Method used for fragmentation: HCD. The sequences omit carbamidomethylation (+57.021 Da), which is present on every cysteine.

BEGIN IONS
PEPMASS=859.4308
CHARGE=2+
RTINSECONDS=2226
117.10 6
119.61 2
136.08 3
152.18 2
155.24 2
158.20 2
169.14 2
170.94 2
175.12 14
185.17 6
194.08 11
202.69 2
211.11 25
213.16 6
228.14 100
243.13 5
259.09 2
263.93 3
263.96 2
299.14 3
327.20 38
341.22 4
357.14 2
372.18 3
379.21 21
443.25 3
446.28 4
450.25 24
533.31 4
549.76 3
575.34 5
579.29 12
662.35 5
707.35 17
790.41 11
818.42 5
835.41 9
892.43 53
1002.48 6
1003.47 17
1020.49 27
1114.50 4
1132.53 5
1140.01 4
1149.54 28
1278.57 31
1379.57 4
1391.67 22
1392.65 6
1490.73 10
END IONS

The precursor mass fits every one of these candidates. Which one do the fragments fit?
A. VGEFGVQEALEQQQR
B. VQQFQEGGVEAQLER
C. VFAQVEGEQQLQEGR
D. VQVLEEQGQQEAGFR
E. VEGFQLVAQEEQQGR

D

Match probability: 0.99
Annotated peaks: y1 175.12 | internal VL-CO 185.17 | b2-NH3 211.11 | internal VL 213.16 | b2 228.14 | internal LE 243.13 | b3 327.20 | internal QVL 341.22 | internal LEE 372.18 | y3 379.21 | y4 450.25 | y5 579.29 | y6 707.35 | y7 835.41 | y8 892.43 | y9-H2O 1002.48 | y9-NH3 1003.47 | y9 1020.49 | y10 1149.54 | y11 1278.57 | y12 1391.67 | y13 1490.73